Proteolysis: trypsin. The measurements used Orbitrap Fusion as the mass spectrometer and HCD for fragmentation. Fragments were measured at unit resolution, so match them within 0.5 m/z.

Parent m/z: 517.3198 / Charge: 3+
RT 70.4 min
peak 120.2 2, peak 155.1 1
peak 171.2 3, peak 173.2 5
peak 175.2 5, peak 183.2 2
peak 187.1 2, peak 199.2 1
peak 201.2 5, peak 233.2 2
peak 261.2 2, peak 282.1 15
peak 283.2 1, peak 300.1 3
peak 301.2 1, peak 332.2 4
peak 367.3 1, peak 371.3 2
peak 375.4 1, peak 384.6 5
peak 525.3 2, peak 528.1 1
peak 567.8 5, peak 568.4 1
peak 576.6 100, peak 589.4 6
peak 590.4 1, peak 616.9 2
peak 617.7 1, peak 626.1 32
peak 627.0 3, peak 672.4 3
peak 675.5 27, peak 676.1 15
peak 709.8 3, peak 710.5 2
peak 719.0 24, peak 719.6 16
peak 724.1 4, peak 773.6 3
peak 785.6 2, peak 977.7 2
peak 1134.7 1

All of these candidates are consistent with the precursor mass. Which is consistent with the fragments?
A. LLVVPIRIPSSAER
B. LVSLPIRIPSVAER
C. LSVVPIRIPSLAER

Choice C, LSVVPIRIPSLAER. Matched b and y ion counts: 3 for A, 5 for B and 11 for C.

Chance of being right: 0.99
Ion assignments:
  173.2 a(2)
  175.2 y(1)
  183.2 b(2)-H2O
  201.2 b(2)
  282.1 b(3)-H2O
  300.1 b(3)
  371.3 a(4)
  576.6 y(10)++
  626.1 y(11)++
  672.4 y(6)
  675.5 y(12)++
  719.0 y(13)++
  785.6 y(7)